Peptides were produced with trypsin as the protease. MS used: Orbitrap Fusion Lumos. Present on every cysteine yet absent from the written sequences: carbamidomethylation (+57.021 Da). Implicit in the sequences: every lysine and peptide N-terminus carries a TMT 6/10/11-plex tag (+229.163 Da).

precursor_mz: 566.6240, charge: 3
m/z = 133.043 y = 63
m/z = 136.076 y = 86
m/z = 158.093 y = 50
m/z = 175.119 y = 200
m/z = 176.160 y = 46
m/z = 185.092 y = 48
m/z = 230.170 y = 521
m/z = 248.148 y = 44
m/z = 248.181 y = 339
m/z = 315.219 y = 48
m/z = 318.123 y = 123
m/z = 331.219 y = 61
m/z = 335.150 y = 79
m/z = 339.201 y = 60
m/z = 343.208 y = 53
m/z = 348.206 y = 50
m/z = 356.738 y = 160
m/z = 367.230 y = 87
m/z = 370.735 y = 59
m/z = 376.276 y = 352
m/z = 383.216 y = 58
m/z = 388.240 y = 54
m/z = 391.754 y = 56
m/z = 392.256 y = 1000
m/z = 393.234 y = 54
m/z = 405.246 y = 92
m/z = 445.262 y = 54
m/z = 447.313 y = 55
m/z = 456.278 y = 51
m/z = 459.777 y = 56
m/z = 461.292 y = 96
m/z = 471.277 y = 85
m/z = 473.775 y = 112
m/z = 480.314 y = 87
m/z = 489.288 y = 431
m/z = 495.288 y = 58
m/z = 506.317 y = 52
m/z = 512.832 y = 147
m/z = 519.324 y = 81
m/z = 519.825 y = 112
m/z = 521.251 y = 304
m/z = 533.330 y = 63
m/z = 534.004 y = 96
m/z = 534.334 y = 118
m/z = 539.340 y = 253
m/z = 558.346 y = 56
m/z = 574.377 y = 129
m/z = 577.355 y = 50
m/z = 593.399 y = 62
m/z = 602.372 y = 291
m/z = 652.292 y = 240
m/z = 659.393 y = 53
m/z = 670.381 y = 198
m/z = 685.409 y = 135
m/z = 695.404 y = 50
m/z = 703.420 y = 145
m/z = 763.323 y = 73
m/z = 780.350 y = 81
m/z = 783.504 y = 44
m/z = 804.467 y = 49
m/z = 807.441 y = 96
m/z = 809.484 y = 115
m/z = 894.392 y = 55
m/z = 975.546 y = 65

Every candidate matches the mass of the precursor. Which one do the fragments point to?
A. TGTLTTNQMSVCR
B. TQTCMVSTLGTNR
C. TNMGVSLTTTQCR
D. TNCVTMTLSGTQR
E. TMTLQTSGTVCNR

Candidate A. Count the b and y ions that match: 12 for A, 2 for B, 4 for C, 3 for D and 2 for E.

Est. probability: 0.99
Peak annotations:
ion	m/z
imm(C(cam))	133.043
y1-NH3	158.093
y1	175.119
tag ion	230.170
y2-NH3	318.123
b1	331.219
y2	335.150
b2	388.240
a3	461.292
b3-H2O	471.277
b3	489.288
y4	521.251
a4	574.377
b4	602.372
y5	652.292
b5-H2O	685.409
b5	703.420
y6-NH3	763.323
y6	780.350
b6	804.467
y7	894.392